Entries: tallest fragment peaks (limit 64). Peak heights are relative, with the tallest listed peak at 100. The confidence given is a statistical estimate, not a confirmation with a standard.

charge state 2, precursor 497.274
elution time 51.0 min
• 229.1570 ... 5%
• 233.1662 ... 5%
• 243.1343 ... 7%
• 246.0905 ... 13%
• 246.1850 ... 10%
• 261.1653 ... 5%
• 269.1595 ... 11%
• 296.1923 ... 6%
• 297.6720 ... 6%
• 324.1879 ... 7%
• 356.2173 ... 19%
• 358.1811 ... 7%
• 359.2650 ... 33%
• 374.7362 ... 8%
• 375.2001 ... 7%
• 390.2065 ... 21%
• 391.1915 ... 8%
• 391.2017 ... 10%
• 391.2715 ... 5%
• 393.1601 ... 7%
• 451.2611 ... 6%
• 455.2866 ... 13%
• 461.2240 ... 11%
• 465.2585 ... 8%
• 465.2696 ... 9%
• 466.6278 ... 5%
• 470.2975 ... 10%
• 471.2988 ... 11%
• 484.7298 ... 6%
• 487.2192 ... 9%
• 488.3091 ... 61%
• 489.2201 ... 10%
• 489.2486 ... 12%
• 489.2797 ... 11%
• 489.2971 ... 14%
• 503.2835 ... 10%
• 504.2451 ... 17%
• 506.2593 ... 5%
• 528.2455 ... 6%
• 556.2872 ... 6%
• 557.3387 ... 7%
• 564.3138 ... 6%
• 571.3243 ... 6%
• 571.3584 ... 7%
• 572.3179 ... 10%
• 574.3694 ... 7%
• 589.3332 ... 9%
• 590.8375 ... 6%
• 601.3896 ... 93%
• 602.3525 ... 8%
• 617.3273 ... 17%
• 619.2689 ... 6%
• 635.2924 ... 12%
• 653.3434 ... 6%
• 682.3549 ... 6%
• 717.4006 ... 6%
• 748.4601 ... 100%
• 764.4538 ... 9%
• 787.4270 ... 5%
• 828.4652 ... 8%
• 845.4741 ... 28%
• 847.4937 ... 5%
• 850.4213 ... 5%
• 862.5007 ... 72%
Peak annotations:
246.1850 y2
359.2650 y3
488.3091 y4
601.3896 y5
748.4601 y6
374.7362 y6^2
862.5007 y7
246.0905 b2
393.1601 b3
635.2924 b5
229.1570 y2-NH3
470.2975 y4-H2O
845.4741 y7-NH3
489.2201 b4-NH3
243.1343 internal LE
356.2173 internal LEL
375.2001 internal NFL
455.2866 internal LELV
503.2835 internal FLEL
504.2451 internal NFLE
Peptide call: MNFLELVK [99%]
PTMs: none; Cleavages seen: 6 of 7; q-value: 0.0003; Neutral mass: 992.533 Da; Order not shown by the fragments: V7-K8

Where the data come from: Sample organism: Phocaeicola dorei CL02T00C15. The sample: strain: CL02T00C15; medium: SAB+ broth. Cleavage enzyme: trypsin. Which instrument? timsTOF Pro.